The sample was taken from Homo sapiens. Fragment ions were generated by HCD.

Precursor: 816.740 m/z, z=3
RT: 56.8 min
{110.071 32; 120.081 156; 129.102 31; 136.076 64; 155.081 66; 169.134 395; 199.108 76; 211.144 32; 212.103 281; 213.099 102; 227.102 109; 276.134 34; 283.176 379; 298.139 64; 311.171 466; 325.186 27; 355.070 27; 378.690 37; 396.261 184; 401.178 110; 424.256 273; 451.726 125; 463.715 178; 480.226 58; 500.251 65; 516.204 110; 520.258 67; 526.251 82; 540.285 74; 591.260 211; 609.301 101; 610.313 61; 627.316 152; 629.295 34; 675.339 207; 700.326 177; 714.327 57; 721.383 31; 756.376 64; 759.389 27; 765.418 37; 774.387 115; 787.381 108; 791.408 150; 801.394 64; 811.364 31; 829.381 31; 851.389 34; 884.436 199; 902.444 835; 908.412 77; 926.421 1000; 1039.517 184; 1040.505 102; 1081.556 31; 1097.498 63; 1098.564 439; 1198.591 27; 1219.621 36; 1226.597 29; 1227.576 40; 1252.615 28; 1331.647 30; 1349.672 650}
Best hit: TPIPMSFQPVPGGVLPEALDTSHG picked at isotope +1
Estimated confidence: probable
Chemical formula: C110H171N27O34S | Theoretical neutral mass: 2446.2202 Da | From protein: Glutamate receptor ionotropic, delta-1 (GRID1, Q9ULK0) | Position in protein: 983-1006 | Taxon: Homo sapiens | Precursor neutral mass: 2447.198 Da (M+1 peak)
Fragment ions:
{110.071 32 (immonium H); 120.081 156 (immonium F); 129.102 31 (n/a); 136.076 64 (n/a); 155.081 66 (internal-PG); 169.134 395 (n/a); 199.108 76 (b(2)); 211.144 32 (internal-PI); 212.103 281 (internal-PGG); 213.099 102 (y(2)); 227.102 109 (internal-PE); 276.134 34 (internal-FQ); 283.176 379 (n/a); 298.139 64 (internal-PEA); 311.171 466 (internal-VPGG); 325.186 27 (internal-QPV); 355.070 27 (n/a); 378.690 37 (n/a); 396.261 184 (n/a); 401.178 110 (y(4)); 424.256 273 (internal-PGGVL); 451.726 125 (n/a); 463.715 178 (y(9)(2+)); 480.226 58 (n/a); 500.251 65 (n/a); 516.204 110 (y(5)); 520.258 67 (y(10)(2+)); 526.251 82 (internal-PEALD); 540.285 74 (b(5)); 591.260 211 (internal-PMSFQ); 609.301 101 (b(6)-18); 610.313 61 (n/a); 627.316 152 (b(6)); 629.295 34 (y(6)); 675.339 207 (y(14)(2+)); 700.326 177 (y(7)); 714.327 57 (n/a); 721.383 31 (n/a); 756.376 64 (b(7)-18); 759.389 27 (n/a); 765.418 37 (n/a); 774.387 115 (b(7)); 787.381 108 (n/a); 791.408 150 (n/a); 801.394 64 (n/a); 811.364 31 (y(8)-18); 829.381 31 (n/a); 851.389 34 (n/a); 884.436 199 (b(8)-18); 902.444 835 (b(8)); 908.412 77 (y(9)-18); 926.421 1000 (y(9)); 1039.517 184 (n/a); 1040.505 102 (n/a); 1081.556 31 (n/a); 1097.498 63 (n/a); 1098.564 439 (b(10)); 1198.591 27 (n/a); 1219.621 36 (n/a); 1226.597 29 (n/a); 1227.576 40 (n/a); 1252.615 28 (n/a); 1331.647 30 (y(14)-18); 1349.672 650 (y(14))}